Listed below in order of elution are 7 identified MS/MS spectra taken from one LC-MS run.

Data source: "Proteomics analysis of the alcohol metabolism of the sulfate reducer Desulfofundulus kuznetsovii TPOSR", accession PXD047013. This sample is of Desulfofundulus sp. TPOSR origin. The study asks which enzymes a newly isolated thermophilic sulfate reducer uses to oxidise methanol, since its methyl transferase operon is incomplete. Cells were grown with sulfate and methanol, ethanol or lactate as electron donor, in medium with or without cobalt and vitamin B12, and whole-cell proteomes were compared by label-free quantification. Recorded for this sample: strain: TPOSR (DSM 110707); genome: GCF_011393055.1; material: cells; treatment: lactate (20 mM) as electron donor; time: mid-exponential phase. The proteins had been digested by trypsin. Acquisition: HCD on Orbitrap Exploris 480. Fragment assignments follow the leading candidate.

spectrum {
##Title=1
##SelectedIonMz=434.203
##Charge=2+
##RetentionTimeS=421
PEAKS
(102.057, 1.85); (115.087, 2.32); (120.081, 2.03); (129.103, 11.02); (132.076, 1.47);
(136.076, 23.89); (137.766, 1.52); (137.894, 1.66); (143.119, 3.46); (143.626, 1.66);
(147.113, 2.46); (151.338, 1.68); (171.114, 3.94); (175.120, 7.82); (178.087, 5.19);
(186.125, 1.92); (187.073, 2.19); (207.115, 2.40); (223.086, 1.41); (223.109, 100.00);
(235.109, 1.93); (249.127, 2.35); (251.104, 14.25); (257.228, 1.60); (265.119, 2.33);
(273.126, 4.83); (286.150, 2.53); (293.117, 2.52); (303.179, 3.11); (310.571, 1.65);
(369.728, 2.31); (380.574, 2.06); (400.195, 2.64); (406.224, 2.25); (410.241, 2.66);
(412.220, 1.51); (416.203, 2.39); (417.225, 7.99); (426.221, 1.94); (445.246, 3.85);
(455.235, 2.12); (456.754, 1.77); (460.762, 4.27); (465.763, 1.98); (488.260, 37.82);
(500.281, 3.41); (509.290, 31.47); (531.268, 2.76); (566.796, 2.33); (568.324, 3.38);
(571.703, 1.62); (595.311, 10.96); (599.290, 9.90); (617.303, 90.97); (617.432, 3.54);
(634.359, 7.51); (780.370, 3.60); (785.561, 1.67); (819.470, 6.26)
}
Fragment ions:
175.120: y1 +R
303.179: y2 +Q
417.225: y3 +N
488.260: y4 +A
617.303: y5 +E
780.370: y6 +Y
251.104: b2 +SY
286.150: y2-NH3
400.195: y3-NH3
599.290: y5-H2O
223.109: a2
265.119: int. YE-CO
293.117: int. YE
102.057: E immonium
136.076: Y immonium
Interpretation: SYEANQR
Estimated probability: 99%
Bonds covered: 6 of 6

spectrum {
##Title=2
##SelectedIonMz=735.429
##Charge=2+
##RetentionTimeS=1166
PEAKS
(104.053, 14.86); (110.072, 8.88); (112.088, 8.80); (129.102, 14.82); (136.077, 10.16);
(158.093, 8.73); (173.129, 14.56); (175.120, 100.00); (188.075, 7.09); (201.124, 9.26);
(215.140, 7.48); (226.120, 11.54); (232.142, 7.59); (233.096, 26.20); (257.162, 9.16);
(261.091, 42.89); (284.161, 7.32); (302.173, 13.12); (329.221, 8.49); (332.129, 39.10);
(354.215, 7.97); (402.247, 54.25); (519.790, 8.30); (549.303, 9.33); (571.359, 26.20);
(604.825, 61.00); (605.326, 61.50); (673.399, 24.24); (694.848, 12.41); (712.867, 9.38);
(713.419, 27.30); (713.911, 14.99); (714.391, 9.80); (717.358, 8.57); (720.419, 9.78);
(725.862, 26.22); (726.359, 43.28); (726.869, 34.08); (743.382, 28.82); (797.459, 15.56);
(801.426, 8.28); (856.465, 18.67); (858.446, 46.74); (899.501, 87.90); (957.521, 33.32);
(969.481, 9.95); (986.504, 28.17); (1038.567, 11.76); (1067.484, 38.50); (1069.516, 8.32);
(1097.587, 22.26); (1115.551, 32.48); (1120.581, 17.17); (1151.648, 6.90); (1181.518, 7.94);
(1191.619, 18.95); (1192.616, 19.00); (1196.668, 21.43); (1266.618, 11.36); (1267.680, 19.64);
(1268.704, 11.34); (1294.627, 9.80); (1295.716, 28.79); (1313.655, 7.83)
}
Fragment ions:
175.120: y1 +R
673.399: y7
899.501: y9 +PE
201.124: b2 +SI
302.173: b3 +T
571.359: b5 +LR
797.459: b7 +PE
1097.587: b11
549.303: b11²⁺
1196.668: b12 +V
158.093: y1-NH3
257.162: y2-NH3
1038.567: y10-NH3
519.790: y10-NH3²⁺
1151.648: y11-NH3
284.161: b3-H2O
173.129: a2
112.088: R-NH3 immonium
Interpretation: SITLRPEGTAAVVR
Estimated probability: 99%
Bonds covered: 7 of 13

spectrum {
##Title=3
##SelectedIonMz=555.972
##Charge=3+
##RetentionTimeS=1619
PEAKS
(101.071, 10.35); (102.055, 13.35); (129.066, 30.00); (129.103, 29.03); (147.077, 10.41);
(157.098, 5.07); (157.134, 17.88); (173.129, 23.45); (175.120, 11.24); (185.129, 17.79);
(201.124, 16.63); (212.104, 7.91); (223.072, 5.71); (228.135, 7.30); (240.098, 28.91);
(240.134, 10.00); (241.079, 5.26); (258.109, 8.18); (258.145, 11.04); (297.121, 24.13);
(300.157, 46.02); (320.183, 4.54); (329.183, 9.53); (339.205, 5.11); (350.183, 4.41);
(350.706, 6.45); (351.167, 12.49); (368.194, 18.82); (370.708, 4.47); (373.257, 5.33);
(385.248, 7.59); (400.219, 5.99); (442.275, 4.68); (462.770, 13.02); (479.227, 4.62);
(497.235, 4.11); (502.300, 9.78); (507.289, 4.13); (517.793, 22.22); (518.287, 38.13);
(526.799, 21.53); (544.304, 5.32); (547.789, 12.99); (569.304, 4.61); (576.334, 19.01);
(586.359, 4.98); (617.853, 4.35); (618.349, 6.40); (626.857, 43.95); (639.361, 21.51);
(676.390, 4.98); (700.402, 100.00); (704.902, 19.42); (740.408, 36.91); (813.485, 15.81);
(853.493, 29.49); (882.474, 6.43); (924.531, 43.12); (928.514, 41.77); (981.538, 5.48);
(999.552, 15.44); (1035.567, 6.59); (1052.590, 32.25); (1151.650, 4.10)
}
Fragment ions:
175.120: y1 +R
373.257: y3 +VV
502.300: y4 +E
639.361: y5 +H
320.183: y5²⁺
740.408: y6 +T
370.708: y6²⁺
853.493: y7 +L
924.531: y8 +A
462.770: y8²⁺
1052.590: y9 +Q
526.799: y9²⁺
1151.650: y10 +V
576.334: y10²⁺
626.857: y11²⁺ +T
676.390: y12²⁺ +V
704.902: y13²⁺ +G
258.109: b2 +EQ
1035.567: y9-NH3
517.793: y9-H2O²⁺
518.287: y9-NH3²⁺
617.853: y11-H2O²⁺
618.349: y11-NH3²⁺
240.098: b2-H2O
297.121: b3-H2O
497.235: b5-H2O
102.055: a1
129.103: int. GV-CO
157.098: int. GV
157.134: int. AL-CO
173.129: int. VT-CO
185.129: int. AL
201.124: int. VT
228.135: int. VQ
240.134: int. GVT-H2O
258.145: int. GVT
329.183: int. TVQ
400.219: int. TVQA
101.071: Q immonium
Interpretation: EQGVTVQALTHEVVR
Estimated probability: 99%
Bonds covered: 12 of 14

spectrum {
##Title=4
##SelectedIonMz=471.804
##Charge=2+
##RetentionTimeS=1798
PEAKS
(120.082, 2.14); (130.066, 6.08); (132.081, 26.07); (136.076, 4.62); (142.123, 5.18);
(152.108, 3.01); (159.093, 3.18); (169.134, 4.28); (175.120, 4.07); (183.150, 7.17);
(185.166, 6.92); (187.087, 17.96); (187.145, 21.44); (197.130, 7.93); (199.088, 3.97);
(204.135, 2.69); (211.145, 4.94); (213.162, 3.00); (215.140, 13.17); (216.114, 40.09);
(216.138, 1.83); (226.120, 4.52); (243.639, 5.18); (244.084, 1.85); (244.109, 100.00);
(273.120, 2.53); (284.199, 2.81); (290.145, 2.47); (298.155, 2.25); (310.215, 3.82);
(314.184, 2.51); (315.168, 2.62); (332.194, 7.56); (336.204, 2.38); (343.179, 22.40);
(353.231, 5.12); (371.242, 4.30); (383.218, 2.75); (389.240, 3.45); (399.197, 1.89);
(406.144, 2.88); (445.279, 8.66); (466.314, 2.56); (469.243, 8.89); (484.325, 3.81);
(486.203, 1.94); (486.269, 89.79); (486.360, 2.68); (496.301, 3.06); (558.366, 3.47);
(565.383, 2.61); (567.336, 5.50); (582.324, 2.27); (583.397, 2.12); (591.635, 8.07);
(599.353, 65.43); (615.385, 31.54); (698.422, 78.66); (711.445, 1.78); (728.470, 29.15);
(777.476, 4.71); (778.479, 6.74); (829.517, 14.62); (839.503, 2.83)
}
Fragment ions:
204.135: y2 +GK
332.194: y3 +Q
445.279: y4 +L
558.366: y5 +L
615.385: y6 +G
728.470: y7 +L
829.517: y8 +T
215.140: b2 +LT
314.184: y3-H2O
315.168: y3-NH3
711.445: y7-NH3
197.130: b2-H2O
310.215: b3-H2O
778.479: b8-H2O
187.145: a2
284.199: int. LGL
Interpretation: LTLGLLQGK
Estimated probability: 99%
Bonds covered: 7 of 8
Probable co-eluting peptide: EFM(ox)PLPIALAHR (3+, m/z 470.93): y1 175.120, y3 383.218, y4 496.301, y5 567.336, y7 777.476

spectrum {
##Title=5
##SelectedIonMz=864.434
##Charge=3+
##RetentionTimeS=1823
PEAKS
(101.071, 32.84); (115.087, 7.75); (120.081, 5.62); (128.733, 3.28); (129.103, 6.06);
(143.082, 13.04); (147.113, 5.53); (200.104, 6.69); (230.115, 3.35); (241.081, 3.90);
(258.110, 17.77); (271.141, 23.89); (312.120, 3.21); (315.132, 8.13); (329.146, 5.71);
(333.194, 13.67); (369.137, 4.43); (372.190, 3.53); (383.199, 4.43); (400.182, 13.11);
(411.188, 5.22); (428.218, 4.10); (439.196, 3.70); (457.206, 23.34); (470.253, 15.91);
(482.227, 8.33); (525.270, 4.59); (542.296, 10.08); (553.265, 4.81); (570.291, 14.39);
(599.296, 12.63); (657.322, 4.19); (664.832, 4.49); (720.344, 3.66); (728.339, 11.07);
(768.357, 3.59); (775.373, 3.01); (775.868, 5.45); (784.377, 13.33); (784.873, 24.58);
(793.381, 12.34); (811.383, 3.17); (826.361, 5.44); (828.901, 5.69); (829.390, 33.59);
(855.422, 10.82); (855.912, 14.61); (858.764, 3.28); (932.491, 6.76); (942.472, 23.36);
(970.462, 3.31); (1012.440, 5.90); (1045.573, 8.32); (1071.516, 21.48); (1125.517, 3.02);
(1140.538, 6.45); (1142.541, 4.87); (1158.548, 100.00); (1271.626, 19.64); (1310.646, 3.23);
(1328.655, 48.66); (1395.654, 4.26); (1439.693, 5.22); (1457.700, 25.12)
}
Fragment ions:
147.113: y1 +K
855.422: y7
428.218: y7²⁺
970.462: y8 +D
1142.541: y10 +TA
932.491: b9
1045.573: b10 +I
129.103: y1-H2O
1125.517: y10-NH3
858.764: p-NH3³⁺
101.071: Q immonium
120.081: F immonium
Interpretation: KAGYEQIAAIFQETADNEKEHAK
Estimated probability: 90%
Bonds covered: 6 of 22

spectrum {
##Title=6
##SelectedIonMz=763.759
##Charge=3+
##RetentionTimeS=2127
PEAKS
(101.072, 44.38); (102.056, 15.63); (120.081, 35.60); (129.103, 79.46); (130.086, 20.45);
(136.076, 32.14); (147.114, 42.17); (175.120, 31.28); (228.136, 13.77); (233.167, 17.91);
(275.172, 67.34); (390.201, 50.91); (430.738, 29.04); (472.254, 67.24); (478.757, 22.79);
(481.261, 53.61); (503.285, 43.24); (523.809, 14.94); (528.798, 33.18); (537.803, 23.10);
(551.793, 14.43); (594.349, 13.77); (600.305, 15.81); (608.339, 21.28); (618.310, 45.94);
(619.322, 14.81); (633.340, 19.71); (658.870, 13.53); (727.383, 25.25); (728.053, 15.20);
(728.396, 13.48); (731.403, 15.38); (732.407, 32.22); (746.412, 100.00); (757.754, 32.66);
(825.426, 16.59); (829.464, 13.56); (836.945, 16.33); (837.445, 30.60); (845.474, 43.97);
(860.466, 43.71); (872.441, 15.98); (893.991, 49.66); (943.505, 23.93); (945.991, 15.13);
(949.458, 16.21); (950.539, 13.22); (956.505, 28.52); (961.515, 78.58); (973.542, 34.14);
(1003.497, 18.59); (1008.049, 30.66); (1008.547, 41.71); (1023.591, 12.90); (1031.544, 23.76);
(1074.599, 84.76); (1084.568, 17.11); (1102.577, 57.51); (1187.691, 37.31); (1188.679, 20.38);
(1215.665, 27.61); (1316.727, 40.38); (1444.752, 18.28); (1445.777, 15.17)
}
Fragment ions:
147.114: y1 +K
275.172: y3 +GA
390.201: y4 +D
503.285: y5 +L
618.310: y6 +D
746.412: y7 +K
845.474: y8 +V
973.542: y9 +Q
1102.577: y10 +E
551.793: y10²⁺
1215.665: y11 +L
608.339: y11²⁺
633.340: b5
732.407: b6 +V
860.466: b7 +Q
430.738: b7²⁺
961.515: b8 +T
481.261: b8²⁺
1074.599: b9 +L
537.803: b9²⁺
1187.691: b10 +L
594.349: b10²⁺
1316.727: b11 +E
658.870: b11²⁺
893.991: b15²⁺
950.539: b16²⁺ +L
1008.049: b17²⁺ +D
129.103: y1-H2O
130.086: y1-NH3
600.305: y6-H2O
728.396: y7-H2O
956.505: y9-NH3
478.757: y9-NH3²⁺
1084.568: y10-H2O
943.505: b8-H2O
472.254: b8-H2O²⁺
528.798: b9-H2O²⁺
757.754: p-H2O³⁺
228.136: int. VQ
101.072: Q immonium
102.056: E immonium
136.076: Y immonium
1008.547: b17²⁺ M+1
Interpretation: LARYEVQTLLEQVKDLDGAK
Estimated probability: 99%
Bonds covered: 14 of 19

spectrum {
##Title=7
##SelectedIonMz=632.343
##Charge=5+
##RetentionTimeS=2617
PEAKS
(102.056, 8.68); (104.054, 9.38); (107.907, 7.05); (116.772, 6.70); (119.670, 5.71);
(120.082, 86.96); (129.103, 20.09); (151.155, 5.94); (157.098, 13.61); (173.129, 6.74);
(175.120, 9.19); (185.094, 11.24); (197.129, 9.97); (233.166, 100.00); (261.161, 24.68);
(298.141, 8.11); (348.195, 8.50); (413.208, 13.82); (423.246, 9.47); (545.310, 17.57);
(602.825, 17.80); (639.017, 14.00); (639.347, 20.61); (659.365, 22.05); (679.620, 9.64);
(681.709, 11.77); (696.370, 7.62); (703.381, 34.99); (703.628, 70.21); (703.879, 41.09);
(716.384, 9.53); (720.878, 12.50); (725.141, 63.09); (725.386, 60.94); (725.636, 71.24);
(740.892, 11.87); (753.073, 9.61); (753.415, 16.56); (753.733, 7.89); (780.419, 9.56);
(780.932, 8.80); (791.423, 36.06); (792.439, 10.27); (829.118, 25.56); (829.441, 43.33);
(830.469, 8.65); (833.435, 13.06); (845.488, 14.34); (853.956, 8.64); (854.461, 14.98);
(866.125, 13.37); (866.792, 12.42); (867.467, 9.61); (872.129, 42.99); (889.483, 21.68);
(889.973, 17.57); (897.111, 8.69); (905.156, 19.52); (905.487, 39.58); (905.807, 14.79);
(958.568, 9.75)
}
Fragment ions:
175.120: y1 +R
845.488: y7
423.246: y7²⁺
958.568: y8 +I
545.310: y9²⁺ +M
602.825: y10²⁺ +D
659.365: y11²⁺ +L
780.419: y13²⁺ +EI
853.956: y14²⁺ +F
889.483: y15²⁺ +A
639.017: y16³⁺ +H
681.709: y17³⁺ +K
753.073: y19³⁺ +VD
791.423: y20³⁺ +D
829.118: y21³⁺ +L
872.129: y22³⁺ +E
905.156: y23³⁺ +V
261.161: b2 +FI
348.195: b3 +S
233.166: a2
157.098: int. SP-CO
185.094: int. SP
197.129: int. PV
102.056: E immonium
104.054: M immonium
120.082: F immonium
639.347: y16³⁺ M+1
854.461: y14²⁺ M+1
905.487: y23³⁺ M+1
Interpretation: FISPVELDVDKHAFEILDMIGEKKVER
Estimated probability: 99%
Bonds covered: 18 of 26